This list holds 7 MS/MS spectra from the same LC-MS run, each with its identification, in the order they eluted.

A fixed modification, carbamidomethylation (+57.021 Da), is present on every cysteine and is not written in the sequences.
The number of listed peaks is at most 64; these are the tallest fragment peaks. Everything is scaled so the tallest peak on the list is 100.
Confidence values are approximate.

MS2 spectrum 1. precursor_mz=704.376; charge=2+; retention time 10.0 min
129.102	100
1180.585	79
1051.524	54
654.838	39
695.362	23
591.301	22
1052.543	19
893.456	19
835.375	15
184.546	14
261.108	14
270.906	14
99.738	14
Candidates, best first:
1. VKEGTTSDTVSKR	90%
Annotation: y(11) 1180.585; y(10) 1051.524; y(12)(2+) 654.838; parent-H2O(2+) 695.362; y(8) 893.456

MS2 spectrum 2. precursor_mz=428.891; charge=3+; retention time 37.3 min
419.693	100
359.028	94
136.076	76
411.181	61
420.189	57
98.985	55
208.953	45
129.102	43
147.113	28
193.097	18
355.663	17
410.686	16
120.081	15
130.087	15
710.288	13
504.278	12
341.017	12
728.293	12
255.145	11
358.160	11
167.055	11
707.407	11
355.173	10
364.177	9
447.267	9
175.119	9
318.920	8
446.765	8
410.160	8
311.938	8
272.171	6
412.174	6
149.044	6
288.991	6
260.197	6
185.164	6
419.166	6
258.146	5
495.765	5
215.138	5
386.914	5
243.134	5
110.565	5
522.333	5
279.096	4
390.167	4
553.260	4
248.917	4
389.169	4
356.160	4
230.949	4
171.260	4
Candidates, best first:
1. GGYDGKGQYVIK	99%
Annotation: imm. Y 136.076; y(1)-H2O 129.102; y(1) 147.113; y(1)-NH3 130.087; y(9)(2+) 504.278; y(6) 707.407; y(8)(2+)+i 447.267; y(8)(2+) 446.765; y(2) 260.197; y(9)-NH3(2+) 495.765; y(4) 522.333

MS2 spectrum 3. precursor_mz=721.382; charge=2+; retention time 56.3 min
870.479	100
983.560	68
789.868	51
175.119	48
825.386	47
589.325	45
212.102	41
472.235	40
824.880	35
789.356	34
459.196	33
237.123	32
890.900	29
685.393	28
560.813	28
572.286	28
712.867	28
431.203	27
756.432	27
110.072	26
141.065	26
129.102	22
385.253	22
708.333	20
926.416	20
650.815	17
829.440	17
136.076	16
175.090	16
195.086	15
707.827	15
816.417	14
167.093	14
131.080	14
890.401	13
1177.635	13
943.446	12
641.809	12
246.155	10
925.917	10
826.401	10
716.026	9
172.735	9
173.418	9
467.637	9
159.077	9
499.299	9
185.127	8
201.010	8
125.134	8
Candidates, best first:
1. TYGHLNASVNPLR	99%
Annotation: y(8) 870.479; y(9) 983.560; y(1) 175.119; y(11)(2+) 589.325; internal NP 212.102; b(9)(2+) 472.235; b(4) 459.196; a(2) 237.123; y(6) 685.393; y(10)(2+) 560.813; b(5) 572.286; parent-NH3(2+) 712.867; a(4) 431.203; y(7) 756.432; imm. H 110.072; internal AS-H2O 141.065; y(3) 385.253; imm. Y 136.076; internal GH 195.086; internal GH-CO 167.093; internal AS-CO 131.080; y(11) 1177.635; b(9) 943.446; internal AS 159.077; y(4) 499.299

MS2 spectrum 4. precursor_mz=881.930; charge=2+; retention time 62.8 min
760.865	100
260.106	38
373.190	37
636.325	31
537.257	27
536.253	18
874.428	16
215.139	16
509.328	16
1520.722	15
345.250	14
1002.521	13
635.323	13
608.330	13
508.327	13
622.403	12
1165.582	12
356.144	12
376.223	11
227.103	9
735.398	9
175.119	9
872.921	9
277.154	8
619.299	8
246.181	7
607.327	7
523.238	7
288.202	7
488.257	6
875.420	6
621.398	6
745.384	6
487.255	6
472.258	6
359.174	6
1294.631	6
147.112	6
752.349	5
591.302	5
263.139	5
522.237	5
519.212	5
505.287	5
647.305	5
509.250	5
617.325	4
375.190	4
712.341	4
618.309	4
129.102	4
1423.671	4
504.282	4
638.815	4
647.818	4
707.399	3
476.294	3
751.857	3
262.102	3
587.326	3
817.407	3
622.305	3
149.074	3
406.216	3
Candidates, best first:
1. EIPEEYKEQAEELR	99%
Annotation: y(12)(2+) 760.865; y(7) 874.428; a(2) 215.139; y(12) 1520.722; y(8) 1002.521; y(9) 1165.582; internal PEE 356.144; y(1) 175.119; parent-H2O(2+) 872.921; y(2) 288.202; y(6) 745.384; y(10) 1294.631; y(12)-NH3(2+) 752.349; internal PEEY 519.212; internal PEEYK 647.305; y(5) 617.325; y(11)(2+) 712.341; y(11) 1423.671; y(10)-H2O(2+) 638.815; y(10)(2+) 647.818; y(12)-H2O(2+) 751.857; y(13)(2+) 817.407

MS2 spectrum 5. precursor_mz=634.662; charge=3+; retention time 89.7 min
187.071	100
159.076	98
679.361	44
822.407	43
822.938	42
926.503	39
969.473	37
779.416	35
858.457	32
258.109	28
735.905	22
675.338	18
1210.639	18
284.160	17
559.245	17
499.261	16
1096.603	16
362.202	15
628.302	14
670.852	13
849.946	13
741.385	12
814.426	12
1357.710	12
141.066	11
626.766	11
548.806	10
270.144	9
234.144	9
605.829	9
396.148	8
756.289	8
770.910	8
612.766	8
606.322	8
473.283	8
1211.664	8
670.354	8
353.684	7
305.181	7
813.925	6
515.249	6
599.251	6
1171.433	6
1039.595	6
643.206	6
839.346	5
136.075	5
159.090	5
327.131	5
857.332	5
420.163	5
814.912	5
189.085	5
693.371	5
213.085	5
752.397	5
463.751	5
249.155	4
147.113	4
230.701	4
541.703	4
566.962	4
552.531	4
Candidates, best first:
1. DAASSIFNGIGKIEHGASK	99%
Annotation: b(2) 187.071; a(2) 159.076; y(13)(2+) 679.361; y(16)(2+) 822.938; y(9) 926.503; y(15)(2+) 779.416; y(17)(2+) 858.457; b(3) 258.109; y(14)(2+) 735.905; y(12) 1210.639; y(5) 499.261; y(11) 1096.603; y(4) 362.202; y(6) 628.302; y(13)-NH3(2+) 670.852; y(17)-NH3(2+) 849.946; y(7) 741.385; y(16)-NH3(2+) 814.426; y(13) 1357.710; y(11)(2+) 548.806; y(2) 234.144; y(12)(2+) 605.829; y(15)-NH3(2+) 770.910; y(13)-H2O(2+) 670.354; y(3) 305.181; y(16)-H2O(2+) 813.925; y(10) 1039.595; b(4)-H2O 327.131; y(9)(2+) 463.751; y(1) 147.113

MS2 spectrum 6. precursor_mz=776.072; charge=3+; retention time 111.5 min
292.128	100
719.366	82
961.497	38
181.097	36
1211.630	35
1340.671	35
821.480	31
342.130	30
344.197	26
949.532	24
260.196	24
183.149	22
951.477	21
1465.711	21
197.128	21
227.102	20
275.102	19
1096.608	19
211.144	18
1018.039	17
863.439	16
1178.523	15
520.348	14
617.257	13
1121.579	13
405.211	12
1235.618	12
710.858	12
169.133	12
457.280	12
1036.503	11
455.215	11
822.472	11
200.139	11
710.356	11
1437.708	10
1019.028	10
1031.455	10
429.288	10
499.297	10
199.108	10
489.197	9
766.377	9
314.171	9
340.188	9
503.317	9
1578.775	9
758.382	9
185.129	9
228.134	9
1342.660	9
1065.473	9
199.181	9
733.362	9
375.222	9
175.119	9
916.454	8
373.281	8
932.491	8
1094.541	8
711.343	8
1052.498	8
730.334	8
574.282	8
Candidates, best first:
1. YQLPVFITENGLGEFDKVEK	99%
Annotation: b(2) 292.128; y(17)(2+) 961.497; internal PVF 344.197; y(8) 951.477; y(13) 1465.711; b(2)-NH3 275.102; y(18)(2+) 1018.039; y(15)(2+) 863.439; y(10) 1121.579; b(3) 405.211; y(11) 1235.618; internal LPVF 457.280; y(4) 503.317; internal GLG 228.134; y(13)(2+) 733.362; y(3) 375.222

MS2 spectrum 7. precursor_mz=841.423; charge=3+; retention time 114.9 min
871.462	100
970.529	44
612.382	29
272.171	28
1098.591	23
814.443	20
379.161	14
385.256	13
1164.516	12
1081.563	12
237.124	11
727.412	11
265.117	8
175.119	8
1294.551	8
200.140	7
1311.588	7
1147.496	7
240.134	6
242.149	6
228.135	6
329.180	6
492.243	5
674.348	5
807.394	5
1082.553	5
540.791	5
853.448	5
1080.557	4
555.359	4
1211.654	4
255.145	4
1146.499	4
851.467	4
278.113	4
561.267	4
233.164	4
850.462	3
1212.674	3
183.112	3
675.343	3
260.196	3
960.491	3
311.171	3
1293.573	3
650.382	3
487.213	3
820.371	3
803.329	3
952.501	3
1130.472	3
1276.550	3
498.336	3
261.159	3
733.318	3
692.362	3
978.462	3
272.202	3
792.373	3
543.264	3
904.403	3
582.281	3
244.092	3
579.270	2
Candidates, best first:
1. TYNLSLDNGGEFLQVGSDGGLLPR	99%
Annotation: y(9) 871.462; y(10) 970.529; y(6) 612.382; y(2) 272.171; y(11) 1098.591; y(8) 814.443; b(3) 379.161; y(3) 385.256; b(11) 1164.516; y(11)-NH3 1081.563; a(2) 237.124; y(7) 727.412; b(2) 265.117; y(1) 175.119; b(12)-NH3 1294.551; internal NL-CO 200.140; b(12) 1311.588; b(11)-NH3 1147.496; internal LQ 242.149; internal NL 228.135; b(4) 492.243; b(6)-H2O 674.348; b(7) 807.394; y(11)-H2O(2+) 540.791; y(9)-H2O 853.448; y(5) 555.359; y(2)-NH3 255.145; b(11)-H2O 1146.499; internal YN 278.113; b(5)-H2O 561.267; internal FL-CO 233.164; b(6)-NH3 675.343; b(12)-H2O 1293.573; y(4) 498.336; internal FL 261.159; b(6) 692.362; b(9) 978.462; b(8)-NH3 904.403; internal GGE 244.092; b(5) 579.270

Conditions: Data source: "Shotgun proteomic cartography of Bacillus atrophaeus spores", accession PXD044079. Sampled organism(s): Bacillus atrophaeus ATCC 9372. Sample conditions: strain: ATCC 9372; material: spores; extract: SDS-PAGE single band, trypsin digest. The proteins were cleaved with trypsin. MS/MS acquired on Q Exactive HF.